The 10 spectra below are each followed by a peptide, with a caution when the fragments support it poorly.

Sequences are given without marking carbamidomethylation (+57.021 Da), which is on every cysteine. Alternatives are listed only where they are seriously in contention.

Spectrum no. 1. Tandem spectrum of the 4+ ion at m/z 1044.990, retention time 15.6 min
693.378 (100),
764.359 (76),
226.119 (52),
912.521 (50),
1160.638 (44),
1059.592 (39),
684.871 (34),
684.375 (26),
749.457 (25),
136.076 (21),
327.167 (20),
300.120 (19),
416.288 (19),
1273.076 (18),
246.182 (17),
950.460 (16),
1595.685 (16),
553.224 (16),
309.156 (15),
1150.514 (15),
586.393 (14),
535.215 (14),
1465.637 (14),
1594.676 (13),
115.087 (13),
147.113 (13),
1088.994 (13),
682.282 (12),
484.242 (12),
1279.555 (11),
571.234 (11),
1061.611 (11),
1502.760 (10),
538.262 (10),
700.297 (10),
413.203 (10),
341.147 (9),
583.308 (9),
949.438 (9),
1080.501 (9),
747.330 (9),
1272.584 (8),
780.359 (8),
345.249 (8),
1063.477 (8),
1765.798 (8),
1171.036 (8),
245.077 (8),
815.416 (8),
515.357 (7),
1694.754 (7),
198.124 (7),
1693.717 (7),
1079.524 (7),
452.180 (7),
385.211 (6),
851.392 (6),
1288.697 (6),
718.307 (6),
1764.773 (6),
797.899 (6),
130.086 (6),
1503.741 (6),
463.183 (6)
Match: EMTKN(+0.98)QVSLTCLVKGFYPSDIAVEWESNGQPENNYK - tentative, 45%; EMTKNQ(+0.98)VSLTCLVKGFYPSDIAVEWESNGQPENNYK - speculative, 25%; EMTKNQVSLTCLVKGFYPSDIAVEWESNGQPENNYK with an M+1 precursor - speculative, 20%
Measured neutral mass: 4175.931 Da
Peak annotations (best match): y1-NH3 130.086; immonium Y 136.076; y1 147.113; internal PSD 300.120; internal PEN 341.147; internal PSDI 413.203; internal YPSD 463.183; internal PSDIA 484.242; y4 538.262; internal PSDIAV 583.308; y6-NH3 747.330; y6 764.359; y8 949.438; y9 1063.477; y19^2+ 1088.994; y10 1150.514; y11 1279.555; y12 1465.637; y13 1594.676; y13 isotope 1595.685; y15 1764.773

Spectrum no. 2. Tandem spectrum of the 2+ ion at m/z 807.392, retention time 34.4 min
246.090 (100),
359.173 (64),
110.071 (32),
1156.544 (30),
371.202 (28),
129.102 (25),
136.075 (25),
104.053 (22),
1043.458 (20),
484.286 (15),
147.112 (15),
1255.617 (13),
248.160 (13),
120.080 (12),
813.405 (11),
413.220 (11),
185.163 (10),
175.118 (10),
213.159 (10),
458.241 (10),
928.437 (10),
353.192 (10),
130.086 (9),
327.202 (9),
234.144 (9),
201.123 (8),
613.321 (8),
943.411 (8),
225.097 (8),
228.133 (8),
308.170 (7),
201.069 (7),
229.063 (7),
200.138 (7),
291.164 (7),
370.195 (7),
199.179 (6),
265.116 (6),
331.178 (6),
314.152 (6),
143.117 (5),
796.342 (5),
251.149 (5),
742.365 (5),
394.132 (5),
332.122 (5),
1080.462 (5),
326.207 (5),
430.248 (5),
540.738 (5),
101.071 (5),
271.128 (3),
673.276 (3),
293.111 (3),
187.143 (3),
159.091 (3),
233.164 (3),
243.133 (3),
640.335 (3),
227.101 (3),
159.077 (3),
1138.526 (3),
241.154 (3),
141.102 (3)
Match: MNLVLDDAEEIHSK - firm, 99%
Modifications: none
Chemical formula: C68H112N18O25S
Measured neutral mass: 1612.769 Da
Peak annotations: immonium M 104.053; immonium H 110.071; y1-H2O 129.102; y1-NH3 130.086; y1 147.112; internal LV-CO 185.163; internal NL-CO 200.138; internal LV 213.159; internal HS 225.097; internal NL 228.133; b2-NH3 229.063; y2 234.144; internal EI 243.133; b2 246.090; internal IH 251.149; internal NLV 327.202; a3 331.178; y3-H2O 353.192; b3 359.173; y3 371.202; a4 430.248; b4 458.241; y4 484.286; y6 742.365; y7 813.405; y8 928.437; y9 1043.458; y10-H2O 1138.526; y10 1156.544; y11 1255.617

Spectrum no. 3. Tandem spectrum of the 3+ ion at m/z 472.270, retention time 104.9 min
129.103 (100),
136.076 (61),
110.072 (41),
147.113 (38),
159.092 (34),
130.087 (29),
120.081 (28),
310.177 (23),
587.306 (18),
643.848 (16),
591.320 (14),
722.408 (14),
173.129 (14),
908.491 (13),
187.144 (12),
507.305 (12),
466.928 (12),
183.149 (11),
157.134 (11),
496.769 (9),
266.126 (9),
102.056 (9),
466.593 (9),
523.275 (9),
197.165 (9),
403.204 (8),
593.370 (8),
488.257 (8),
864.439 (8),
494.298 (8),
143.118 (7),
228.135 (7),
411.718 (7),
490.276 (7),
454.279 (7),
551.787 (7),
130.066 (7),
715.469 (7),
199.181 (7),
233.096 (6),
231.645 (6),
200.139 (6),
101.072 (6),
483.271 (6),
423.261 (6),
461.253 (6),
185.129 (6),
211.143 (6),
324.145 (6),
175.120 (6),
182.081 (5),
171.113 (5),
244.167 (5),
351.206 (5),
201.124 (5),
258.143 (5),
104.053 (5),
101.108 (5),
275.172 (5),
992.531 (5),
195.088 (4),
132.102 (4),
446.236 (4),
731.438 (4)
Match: KLAGHWEVALYK - firm, 99%
Modifications: none
Chemical formula: C68H103N17O16
Measured neutral mass: 1413.788 Da
Peak annotations: a1 101.108; immonium E 102.056; immonium H 110.072; y1-H2O 129.103; y1-NH3 130.087; immonium Y 136.076; internal VA-CO 143.118; y1 147.113; internal LA-CO 157.134; immonium W 159.092; internal VA 171.113; internal LA 185.129; internal GH 195.088; internal AGH 266.126; y2 310.177; internal HW 324.145; b7-NH3^2+ 403.204; b7^2+ 411.718; y3 423.261; y7-NH3^2+ 446.236; b8^2+ 461.253; precursor-NH3^3+ 466.593; precursor-NH3^3+ isotope 466.928; b9-NH3^2+ 488.257; b5-NH3 490.276; y4 494.298; b9^2+ 496.769; b5 507.305; y8^2+ 523.275; y9^2+ 551.787; y10^2+ 587.306; y5 593.370; y11^2+ 643.848; y6 722.408; y7 908.491; b9 992.531

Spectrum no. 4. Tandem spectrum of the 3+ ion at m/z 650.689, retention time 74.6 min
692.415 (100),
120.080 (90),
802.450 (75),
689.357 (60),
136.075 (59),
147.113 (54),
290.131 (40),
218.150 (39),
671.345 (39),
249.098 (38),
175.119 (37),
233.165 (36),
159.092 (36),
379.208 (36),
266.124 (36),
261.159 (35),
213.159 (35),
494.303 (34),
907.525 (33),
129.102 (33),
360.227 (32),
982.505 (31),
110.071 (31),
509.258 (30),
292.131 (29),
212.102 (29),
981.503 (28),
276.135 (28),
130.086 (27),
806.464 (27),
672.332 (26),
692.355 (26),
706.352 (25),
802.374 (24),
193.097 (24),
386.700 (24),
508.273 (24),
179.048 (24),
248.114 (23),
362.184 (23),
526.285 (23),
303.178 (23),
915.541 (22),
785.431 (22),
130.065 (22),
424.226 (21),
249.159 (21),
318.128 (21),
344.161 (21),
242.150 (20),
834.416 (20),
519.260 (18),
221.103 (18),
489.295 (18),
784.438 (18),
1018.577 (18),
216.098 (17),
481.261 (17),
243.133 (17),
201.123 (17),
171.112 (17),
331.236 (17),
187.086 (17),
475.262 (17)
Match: QHLFYLLQTNPTYLAK - good, 90%
Modifications: none
Chemical formula: C93H140N22O24
Measured neutral mass: 1949.045 Da
Peak annotations: immonium H 110.071; immonium F 120.080; y1-H2O 129.102; y1-NH3 130.086; immonium Y 136.075; y1 147.113; y2-NH3 201.123; y2 218.150; b2-H2O 248.114; b2-NH3 249.098; b2 266.124; y3 331.236; b3-NH3 362.184; b3 379.208; internal LFY 424.226; y4 494.303; b4-H2O 508.273; b4-NH3 509.258; b4 526.285

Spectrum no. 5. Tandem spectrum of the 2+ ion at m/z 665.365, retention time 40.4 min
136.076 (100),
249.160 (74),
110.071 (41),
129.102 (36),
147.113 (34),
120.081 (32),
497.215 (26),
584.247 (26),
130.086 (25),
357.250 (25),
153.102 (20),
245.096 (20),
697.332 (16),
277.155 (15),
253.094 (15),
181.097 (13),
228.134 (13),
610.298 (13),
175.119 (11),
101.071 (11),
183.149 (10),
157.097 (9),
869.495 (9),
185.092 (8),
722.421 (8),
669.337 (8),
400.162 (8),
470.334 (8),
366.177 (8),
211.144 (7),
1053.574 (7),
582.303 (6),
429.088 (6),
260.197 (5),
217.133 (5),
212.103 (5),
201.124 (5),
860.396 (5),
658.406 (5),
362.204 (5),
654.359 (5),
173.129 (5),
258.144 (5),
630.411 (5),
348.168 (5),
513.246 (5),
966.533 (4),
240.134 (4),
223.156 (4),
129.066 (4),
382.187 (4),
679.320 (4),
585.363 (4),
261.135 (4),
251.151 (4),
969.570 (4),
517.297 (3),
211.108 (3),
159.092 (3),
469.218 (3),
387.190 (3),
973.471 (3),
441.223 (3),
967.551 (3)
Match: YISPFHDIPLK - firm, 99%
Modifications: none
Chemical formula: C65H96N14O16
Measured neutral mass: 1328.715 Da
Peak annotations: immonium H 110.071; immonium F 120.081; y1-H2O 129.102; y1-NH3 130.086; immonium Y 136.076; y1 147.113; internal SP-CO 157.097; internal IS-CO 173.129; internal IP-CO 183.149; internal SP 185.092; internal IS 201.124; internal IP 211.144; a2 249.160; internal HD 253.094; y2 260.197; b2 277.155; y3 357.250; internal HDI 366.177; internal PFH 382.187; internal FHD 400.162; internal SPFH 469.218; y4 470.334; internal PFHD 497.215; internal FHDI 513.246; y5 585.363; internal PFHDI 610.298; y6 722.421; b7 860.396; y7 869.495; y8 966.533; b8 973.471; y9 1053.574

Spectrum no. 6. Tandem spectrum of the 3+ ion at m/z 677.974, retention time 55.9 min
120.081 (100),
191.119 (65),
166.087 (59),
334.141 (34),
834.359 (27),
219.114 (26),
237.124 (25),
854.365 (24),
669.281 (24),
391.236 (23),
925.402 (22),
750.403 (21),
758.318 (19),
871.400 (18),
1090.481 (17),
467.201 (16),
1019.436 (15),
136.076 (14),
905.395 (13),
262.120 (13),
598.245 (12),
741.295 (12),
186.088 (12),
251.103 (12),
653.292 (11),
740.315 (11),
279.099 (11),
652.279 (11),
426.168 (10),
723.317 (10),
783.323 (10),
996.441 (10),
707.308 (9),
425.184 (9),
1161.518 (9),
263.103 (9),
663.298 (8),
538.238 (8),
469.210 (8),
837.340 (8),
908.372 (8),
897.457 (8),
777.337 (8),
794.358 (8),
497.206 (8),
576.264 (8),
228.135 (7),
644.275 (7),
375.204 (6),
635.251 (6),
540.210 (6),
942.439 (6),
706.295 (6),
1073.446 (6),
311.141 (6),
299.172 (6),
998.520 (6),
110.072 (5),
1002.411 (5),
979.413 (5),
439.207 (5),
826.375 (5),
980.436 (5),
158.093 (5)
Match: AFDYFNLAANAGNSHAMAF - firm, 99%
Modifications: none
Chemical formula: C92H126N24O27S
Measured neutral mass: 2030.900 Da
Peak annotations: immonium H 110.072; immonium F 120.081; immonium Y 136.076; internal AN-CO 158.093; y1 166.087; internal AN 186.088; a2 191.119; b2 219.114; internal NL 228.135; y2 237.124; internal DY-CO 251.103; internal FN 262.120; internal FD 263.103; internal DY 279.099; internal NLA 299.172; internal YF 311.141; b3 334.141; internal FNL 375.204; internal YFN 425.184; internal FDY 426.168; y4 439.207; a4 469.210; b4 497.206; internal DYFN 540.210; y5 576.264; b5 644.275; y6 663.298; b6-NH3 741.295; b6 758.318; y7 777.337; y8 834.359; b7 871.400; y9 905.395; b8 942.439; y10-NH3 1002.411; y10 1019.436; y11-NH3 1073.446; y11 1090.481; y12 1161.518

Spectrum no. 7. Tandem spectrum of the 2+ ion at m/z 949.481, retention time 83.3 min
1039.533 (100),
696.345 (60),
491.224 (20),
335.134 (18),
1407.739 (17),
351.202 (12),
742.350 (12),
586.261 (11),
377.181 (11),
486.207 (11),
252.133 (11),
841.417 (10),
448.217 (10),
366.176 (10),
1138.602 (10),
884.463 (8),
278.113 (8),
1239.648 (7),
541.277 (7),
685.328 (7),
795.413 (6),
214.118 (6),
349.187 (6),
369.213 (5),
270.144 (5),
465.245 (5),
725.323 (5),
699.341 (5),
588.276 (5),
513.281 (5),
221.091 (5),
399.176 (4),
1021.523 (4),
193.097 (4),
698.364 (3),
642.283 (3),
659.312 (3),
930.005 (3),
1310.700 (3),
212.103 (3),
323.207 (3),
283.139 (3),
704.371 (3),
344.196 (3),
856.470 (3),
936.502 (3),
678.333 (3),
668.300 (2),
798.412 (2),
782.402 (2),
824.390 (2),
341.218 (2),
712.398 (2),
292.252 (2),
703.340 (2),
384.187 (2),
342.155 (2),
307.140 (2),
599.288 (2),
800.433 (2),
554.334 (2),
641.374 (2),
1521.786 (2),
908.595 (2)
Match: (+43.01)-IGYNPATVPFVPISGWH - firm, 99%
Modifications: carbamylation on the N-terminus
Chemical formula: C91H128N22O23
Measured neutral mass: 1896.947 Da
Peak annotations: internal GY-CO 193.097; internal NP 212.103; b2 214.118; internal GY 221.091; internal PAT-H2O 252.133; internal PAT 270.144; internal YN 278.113; internal NPA 283.139; internal GYN 335.134; y2 342.155; internal VPF 344.196; a3 349.187; internal PATV 369.213; b3 377.181; internal NPAT 384.187; y3 399.176; y4 486.207; b4 491.224; internal PISGW 541.277; internal PFVPI 554.334; b5 588.276; y5 599.288; b6-NH3 642.283; b6 659.312; y6-H2O 678.333; y6 696.345; y13^2+ 704.371; b7-H2O 742.350; y7 795.413; b8-H2O 841.417; y9-H2O 1021.523; y9 1039.533; y10 1138.602; y11 1239.648; y13 1407.739; y14 1521.786

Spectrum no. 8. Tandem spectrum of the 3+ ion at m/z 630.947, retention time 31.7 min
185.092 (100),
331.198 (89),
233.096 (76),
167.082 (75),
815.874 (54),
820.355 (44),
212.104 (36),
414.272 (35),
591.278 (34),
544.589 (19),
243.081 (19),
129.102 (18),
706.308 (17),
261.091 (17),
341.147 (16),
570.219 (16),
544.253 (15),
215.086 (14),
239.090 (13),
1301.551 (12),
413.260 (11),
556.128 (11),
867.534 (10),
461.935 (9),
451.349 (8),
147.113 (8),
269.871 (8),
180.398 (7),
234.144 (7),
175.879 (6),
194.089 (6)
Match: EMPNENDKLNDMEPSK - good, 90%
Modifications: none
Chemical formula: C76H123N21O31S2
Measured neutral mass: 1889.819 Da
Peak annotations: y1-H2O 129.102; y1 147.113; internal PS-H2O 167.082; internal PS 185.092; internal PN 212.104; a2 233.096; y2 234.144; b2-H2O 243.081; b2 261.091; y3 331.198; internal PNE 341.147; y14^3+ 544.253; y14^3+ isotope 544.589; internal PNEND 570.219; y5 591.278; y6 706.308; y14^2+ 815.874; y7 820.355

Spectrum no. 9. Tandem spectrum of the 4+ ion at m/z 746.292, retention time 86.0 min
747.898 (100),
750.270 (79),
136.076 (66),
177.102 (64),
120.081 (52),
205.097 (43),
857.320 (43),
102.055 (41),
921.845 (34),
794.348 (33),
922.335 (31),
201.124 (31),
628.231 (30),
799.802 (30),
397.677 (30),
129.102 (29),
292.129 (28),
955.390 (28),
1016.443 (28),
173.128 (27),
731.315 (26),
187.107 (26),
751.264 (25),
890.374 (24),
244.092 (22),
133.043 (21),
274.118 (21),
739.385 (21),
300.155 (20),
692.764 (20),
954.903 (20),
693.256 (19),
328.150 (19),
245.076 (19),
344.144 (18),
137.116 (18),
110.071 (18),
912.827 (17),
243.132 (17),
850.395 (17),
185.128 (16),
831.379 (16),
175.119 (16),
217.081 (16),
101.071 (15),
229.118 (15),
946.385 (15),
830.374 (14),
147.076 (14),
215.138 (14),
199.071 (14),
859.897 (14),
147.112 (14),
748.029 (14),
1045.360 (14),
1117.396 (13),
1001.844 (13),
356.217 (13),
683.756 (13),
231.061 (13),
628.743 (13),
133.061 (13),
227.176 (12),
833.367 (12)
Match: GFSLDQTGSSCEDVDECEGN(+0.98)HRCQHG - good, 90%
Modifications: deamidation on N20
Chemical formula: C115H172N38O50S3
Measured neutral mass: 2981.139 Da
Peak annotations: immonium Q 101.071; immonium E 102.055; immonium H 110.071; immonium F 120.081; immonium C(cam) 133.043; a2 177.102; b2 205.097; b3-H2O 274.118; b3 292.129; internal EDV 344.144; y6^2+ 397.677; y10^2+ 628.231; y11-H2O^2+ 683.756; y11^2+ 692.764; y12^2+ 750.270; y6 794.348; y13^2+ 799.802; y14^2+ 857.320; y15-H2O^2+ 912.827; y15^2+ 921.845; y16^2+ 1001.844; y17^2+ 1045.360; y19^2+ 1117.396

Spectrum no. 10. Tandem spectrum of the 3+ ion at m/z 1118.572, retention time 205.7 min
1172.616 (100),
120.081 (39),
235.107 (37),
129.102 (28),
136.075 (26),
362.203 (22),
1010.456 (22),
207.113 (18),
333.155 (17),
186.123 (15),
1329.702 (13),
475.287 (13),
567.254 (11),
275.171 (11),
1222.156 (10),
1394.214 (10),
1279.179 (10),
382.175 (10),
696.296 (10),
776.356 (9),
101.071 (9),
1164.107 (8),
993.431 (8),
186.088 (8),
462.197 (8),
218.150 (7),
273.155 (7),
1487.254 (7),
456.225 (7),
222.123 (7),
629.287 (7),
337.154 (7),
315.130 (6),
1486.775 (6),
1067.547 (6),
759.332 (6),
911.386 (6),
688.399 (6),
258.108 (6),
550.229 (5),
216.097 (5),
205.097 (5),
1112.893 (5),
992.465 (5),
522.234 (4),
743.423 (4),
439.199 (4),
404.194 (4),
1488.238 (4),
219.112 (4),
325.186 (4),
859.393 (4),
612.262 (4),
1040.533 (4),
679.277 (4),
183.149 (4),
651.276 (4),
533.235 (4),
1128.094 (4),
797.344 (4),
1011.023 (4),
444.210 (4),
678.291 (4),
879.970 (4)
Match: YAFGQETNVPLNNFSADQVTRALENVLSGKA - firm, 99%
Modifications: none
Chemical formula: C147H229N41O49
Measured neutral mass: 3352.694 Da
Peak annotations: immonium Q 101.071; immonium F 120.081; immonium Y 136.075; internal GQ 186.088; internal GK 186.123; internal FG 205.097; a2 207.113; internal TN 216.097; y2 218.150; internal AF 219.112; b2 235.107; internal QE 258.108; internal SGK 273.155; y3 275.171; internal GQE 315.130; internal PLN 325.186; internal FGQ 333.155; y4 362.203; b3 382.175; internal AFGQ 404.194; b4 439.199; internal ETNV 444.210; internal FGQE 462.197; y5 475.287; b5-NH3 550.229; b5 567.254; b6-H2O 678.291; b6-NH3 679.277; y7 688.399; b6 696.296; y14^2+ 743.423; b7 797.344; y17^2+ 879.970; b8 911.386; b9-NH3 993.431; b9 1010.456; y29^3+ 1040.533; y20^2+ 1067.547; precursor-NH3^3+ 1112.893; y22-NH3^2+ 1164.107; y22^2+ 1172.616; y23^2+ 1222.156; y24^2+ 1279.179; y25^2+ 1329.702; y26^2+ 1394.214; b27-NH3^2+ 1488.238

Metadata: The biological source of the sample is Homo sapiens. Fragmentation used: HCD.